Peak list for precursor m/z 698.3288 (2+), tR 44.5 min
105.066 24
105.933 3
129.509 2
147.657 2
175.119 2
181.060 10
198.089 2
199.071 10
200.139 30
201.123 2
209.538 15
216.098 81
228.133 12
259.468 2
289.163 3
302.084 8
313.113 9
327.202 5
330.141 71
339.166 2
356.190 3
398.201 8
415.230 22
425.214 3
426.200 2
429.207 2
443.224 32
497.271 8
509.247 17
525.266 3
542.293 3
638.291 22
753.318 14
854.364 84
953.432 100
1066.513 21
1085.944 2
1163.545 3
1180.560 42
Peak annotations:
y1	175.12
b2-H2O	198.09
b2-NH3	199.07
int(NI-CO)	200.14
int(VT)	201.12
b2	216.10
int(NI)	228.13
y2	289.16
b3-NH3	313.11
int(NIV)	327.20
b3	330.14
int(QNI)	356.19
a4	415.23
b4-H2O	425.21
b4-NH3	426.20
b4	443.22
y4	509.25
b5-NH3	525.27
b5	542.29
y5	638.29
y6	753.32
y7	854.36
y8	953.43
y9	1066.51
y10	1180.56
Assignment: SQNIVTDEGYNR
Confidence in the match: 99%
Modifications: none; Calculated monoisotopic mass: 1394.6426 Da; Precursor error: +0.3 ppm; Matched intensity: 87%; Cleavages seen: 9 of 11; Protein: Glucose-6-phosphate 1-dehydrogenase (zwf, A0A3S6QX85); Protein's organism: Liquorilactobacillus hordei; Precursor neutral mass: 1394.643 Da; Residues the ladder does not order: S1-Q2, G9-Y10

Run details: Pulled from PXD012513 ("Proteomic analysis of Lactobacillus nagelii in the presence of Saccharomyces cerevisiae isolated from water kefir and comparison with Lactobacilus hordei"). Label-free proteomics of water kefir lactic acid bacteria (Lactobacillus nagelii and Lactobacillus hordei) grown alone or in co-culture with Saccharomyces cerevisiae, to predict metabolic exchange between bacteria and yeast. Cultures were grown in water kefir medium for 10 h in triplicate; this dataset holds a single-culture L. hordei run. Cleaved with trypsin. Spectra from Q Exactive HF, fragmentation method HCD.